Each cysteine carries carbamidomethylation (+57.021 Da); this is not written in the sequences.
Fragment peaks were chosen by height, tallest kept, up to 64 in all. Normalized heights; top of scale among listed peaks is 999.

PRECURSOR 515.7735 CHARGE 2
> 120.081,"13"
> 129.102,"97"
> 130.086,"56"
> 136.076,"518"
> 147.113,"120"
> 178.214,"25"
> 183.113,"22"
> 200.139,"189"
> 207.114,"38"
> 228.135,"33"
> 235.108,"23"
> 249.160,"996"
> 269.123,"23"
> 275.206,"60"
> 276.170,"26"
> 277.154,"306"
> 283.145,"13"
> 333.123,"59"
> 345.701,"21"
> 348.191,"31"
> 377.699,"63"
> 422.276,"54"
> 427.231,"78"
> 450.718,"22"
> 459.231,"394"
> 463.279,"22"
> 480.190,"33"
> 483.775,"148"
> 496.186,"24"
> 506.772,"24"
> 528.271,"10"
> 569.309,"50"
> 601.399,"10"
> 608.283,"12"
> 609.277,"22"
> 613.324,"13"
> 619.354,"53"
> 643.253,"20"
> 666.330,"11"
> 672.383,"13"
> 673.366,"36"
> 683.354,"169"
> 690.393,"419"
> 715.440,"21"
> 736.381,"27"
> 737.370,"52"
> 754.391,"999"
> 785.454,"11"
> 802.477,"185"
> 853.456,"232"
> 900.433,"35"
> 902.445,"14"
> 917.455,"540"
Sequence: IYANM[Oxidation]FKK
P(correct): 99%
Modifications: oxidation on M5; Molecular formula: C48H75N11O12S; Precursor mass error: +0.7 ppm; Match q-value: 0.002; Observed mass: 1029.532 Da
Labelled peaks: 754.39 = y_6, 249.16 = a_2, 917.46 = y_7, 136.08 = Y immonium, 690.39 = y_6-CH4SO, 459.23 = y_7²⁺, 277.15 = b_2, 853.46 = y_7-CH4SO, 683.35 = y_5, 483.78 = precursor-CH4SO²⁺, 147.11 = y_1, 129.10 = y_1-H2O, 427.23 = y_7-CH4SO²⁺, 377.70 = y_6²⁺, 275.21 = y_2, 333.12 = internal ANM[Oxidation], 130.09 = y_1-NH3, 422.28 = y_3, 619.35 = y_5-CH4SO, 737.37 = y_6-NH3, 569.31 = y_4, 207.11 = internal YA-CO, 900.43 = y_7-NH3, 480.19 = internal ANM[Oxidation]F, 348.19 = b_3, 276.17 = internal FK, 496.19 = internal YANM[Oxidation], 506.77 = precursor-H2O²⁺, 235.11 = internal YA, 450.72 = y_7-NH3²⁺, 345.70 = y_6-CH4SO²⁺, 120.08 = F immonium, 666.33 = y_5-NH3

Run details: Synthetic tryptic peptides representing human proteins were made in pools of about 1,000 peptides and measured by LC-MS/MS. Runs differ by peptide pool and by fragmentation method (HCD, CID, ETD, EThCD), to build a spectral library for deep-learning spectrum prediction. Synthetic tryptic peptide pools, 1 h LC gradient, Orbitrap Fusion Lumos, DDA with HCD, ion trap CID, ETD fragmentation methods. Note that fragmentation was by HCD. Sample: chemically synthesised peptides.